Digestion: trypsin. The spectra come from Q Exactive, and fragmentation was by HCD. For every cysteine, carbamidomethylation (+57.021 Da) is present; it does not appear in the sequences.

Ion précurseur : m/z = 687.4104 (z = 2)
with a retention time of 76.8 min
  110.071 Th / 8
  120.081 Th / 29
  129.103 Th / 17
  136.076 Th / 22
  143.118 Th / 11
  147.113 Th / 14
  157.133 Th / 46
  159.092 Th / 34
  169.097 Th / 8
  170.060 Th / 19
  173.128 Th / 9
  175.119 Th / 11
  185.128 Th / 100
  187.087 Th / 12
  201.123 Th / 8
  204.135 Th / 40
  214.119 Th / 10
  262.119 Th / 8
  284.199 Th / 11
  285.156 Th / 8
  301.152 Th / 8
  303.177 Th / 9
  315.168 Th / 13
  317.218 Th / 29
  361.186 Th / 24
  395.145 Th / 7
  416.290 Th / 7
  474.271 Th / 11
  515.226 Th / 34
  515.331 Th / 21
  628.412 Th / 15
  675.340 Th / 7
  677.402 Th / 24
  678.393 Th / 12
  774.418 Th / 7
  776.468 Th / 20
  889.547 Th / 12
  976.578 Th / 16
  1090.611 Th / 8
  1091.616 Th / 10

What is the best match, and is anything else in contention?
{"IAVNSLVNFVIGK": "99%"}

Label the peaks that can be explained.
185.128 (b2); 157.133 (a2); 204.135 (y2); 317.218 (y3); 120.081 (F immonium); 677.402 (y6); 361.186 (int. VNF); 776.468 (y7); 129.103 (y1-H2O); 976.578 (y9); 147.113 (y1); 315.168 (int. NSL); 889.547 (y8); 678.393 (precursor-H2O(2+)); 474.271 (int. LVNF); 284.199 (b3); 214.119 (int. VN); 1091.616 (y10 M+1); 173.128 (int. SL-CO); 201.123 (int. SL); 285.156 (int. AVN); 301.152 (int. VNS); 1090.611 (y10); 262.119 (int. NF); 416.290 (y4)